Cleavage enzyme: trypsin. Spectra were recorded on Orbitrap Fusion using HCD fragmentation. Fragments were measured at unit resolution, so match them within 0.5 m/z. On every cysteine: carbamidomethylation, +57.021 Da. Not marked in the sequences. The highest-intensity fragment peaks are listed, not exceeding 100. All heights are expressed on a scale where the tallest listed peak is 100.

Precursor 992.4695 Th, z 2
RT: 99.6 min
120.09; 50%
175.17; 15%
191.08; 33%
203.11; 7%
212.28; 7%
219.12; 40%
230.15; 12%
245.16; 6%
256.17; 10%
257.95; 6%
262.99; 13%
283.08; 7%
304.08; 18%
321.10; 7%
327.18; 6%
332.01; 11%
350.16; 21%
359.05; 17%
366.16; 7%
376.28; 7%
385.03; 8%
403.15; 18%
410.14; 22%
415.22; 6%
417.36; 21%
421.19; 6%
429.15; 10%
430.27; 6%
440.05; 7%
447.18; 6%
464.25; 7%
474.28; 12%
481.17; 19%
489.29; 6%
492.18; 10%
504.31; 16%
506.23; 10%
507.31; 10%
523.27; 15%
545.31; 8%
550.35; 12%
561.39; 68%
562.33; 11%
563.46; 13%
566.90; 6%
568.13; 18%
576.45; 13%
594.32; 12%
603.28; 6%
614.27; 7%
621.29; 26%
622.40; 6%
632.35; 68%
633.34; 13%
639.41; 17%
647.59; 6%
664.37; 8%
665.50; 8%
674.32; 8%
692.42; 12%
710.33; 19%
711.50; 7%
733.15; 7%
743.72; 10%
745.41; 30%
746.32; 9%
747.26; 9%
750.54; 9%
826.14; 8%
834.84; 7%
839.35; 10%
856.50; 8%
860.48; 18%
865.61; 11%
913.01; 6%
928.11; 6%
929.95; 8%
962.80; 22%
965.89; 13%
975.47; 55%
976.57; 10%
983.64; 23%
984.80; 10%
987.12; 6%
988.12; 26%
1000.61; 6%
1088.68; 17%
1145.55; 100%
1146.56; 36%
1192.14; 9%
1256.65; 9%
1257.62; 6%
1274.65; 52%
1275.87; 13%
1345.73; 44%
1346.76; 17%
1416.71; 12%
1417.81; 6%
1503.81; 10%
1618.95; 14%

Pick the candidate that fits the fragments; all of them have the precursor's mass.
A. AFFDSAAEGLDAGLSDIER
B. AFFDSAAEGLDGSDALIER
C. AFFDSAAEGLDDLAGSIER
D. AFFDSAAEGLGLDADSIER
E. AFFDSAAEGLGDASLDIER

Answer: C (AFFDSAAEGLDDLAGSIER). Matched b and y ions per candidate: 19 for A, 19 for B, 23 for C, 19 for D and 18 for E.

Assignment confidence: firm
Peak annotations: 175.17: y1, 304.08: y2, 417.36: y3, 504.31: y4, 561.39: y5, 632.35: y6, 745.41: y7, 860.48: y8, 975.47: y9, 1088.68: y10, 1145.55: y11, 1274.65: y12, 1345.73: y13, 1416.71: y14, 1503.81: y15, 219.12: b2, 366.16: b3, 481.17: b4, 568.13: b5, 639.41: b6, 710.33: b7, 839.35: b8, 614.27: y6-H2O, 1256.65: y12-H2O, 664.37: y13-H2O++, 550.35: b5-H2O, 621.29: b6-H2O, 692.42: b7-H2O, 191.08: a2, 983.64: parent-H2O++, 120.09: immonium F, 562.33: y5 iso1, 622.40: b6-H2O iso1, 633.34: y6 iso1, 711.50: b7 iso1, 746.32: y7 iso1, 976.57: y9 iso1, 1146.56: y11 iso1, 1346.76: y13 iso1, 1417.81: y14 iso1